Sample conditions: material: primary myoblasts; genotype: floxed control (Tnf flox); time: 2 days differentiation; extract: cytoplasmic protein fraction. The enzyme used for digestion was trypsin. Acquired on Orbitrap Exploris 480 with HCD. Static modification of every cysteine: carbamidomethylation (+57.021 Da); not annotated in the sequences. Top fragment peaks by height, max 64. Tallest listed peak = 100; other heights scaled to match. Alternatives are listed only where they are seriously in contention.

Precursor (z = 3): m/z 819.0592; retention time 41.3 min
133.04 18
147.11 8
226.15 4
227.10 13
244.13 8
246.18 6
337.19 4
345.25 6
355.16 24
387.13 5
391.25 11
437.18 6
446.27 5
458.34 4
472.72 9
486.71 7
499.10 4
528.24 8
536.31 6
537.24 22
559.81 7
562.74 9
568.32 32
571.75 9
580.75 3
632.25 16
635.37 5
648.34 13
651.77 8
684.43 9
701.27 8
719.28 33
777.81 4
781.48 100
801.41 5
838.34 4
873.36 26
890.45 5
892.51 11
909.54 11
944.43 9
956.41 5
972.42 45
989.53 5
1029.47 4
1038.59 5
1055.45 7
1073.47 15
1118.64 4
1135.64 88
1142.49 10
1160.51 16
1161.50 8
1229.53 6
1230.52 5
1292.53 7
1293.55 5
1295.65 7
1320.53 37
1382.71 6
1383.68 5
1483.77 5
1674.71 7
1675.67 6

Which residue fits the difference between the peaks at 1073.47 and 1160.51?
The peaks are 87.04 apart, matching serine (S) with residue mass 87.03.

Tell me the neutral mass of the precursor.
Result 2454.156 Da; calc: (m/z − 1.00728) × 3.

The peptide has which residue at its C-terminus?
K, that is, lysine.

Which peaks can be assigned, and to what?
y1 147.11, y2 246.18, y3 345.25, y4 458.34, y6 684.43, y7 781.48, y7^2+ 391.25, y8 909.54, y9 1038.59, y10 1135.64, y10^2+ 568.32, y11 1295.65, y11^2+ 648.34, y12 1382.71, y13 1483.77, b5 632.25, b6 719.28, b8 873.36, b8^2+ 437.18, b9 972.42, b9^2+ 486.71, b10 1073.47, b10^2+ 537.24, b11 1160.51, b11^2+ 580.75, b12 1320.53, b15 1674.71, y8-NH3 892.51, y8-H2O^2+ 446.27, y10-NH3^2+ 559.81, b6-H2O 701.27, b10-H2O 1055.45, b10-H2O^2+ 528.24, b11-H2O 1142.49, b11-H2O^2+ 571.75, b12-H2O^2+ 651.77, a9 944.43, internal PE 227.10, internal PEQ 355.16, internal CPE 387.13, internal PPEIV 536.31, immonium C(cam) 133.04

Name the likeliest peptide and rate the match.
RDCAESPGVTSCPEQPPEIVVK (very strong, 99%)

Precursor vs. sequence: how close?
By calculation the m/z is 819.0579, which means an error of +1.6 ppm.

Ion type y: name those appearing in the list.
y1, y2, y3, y4, y6, y7, y8, y9, y10, y11, y12 and y13.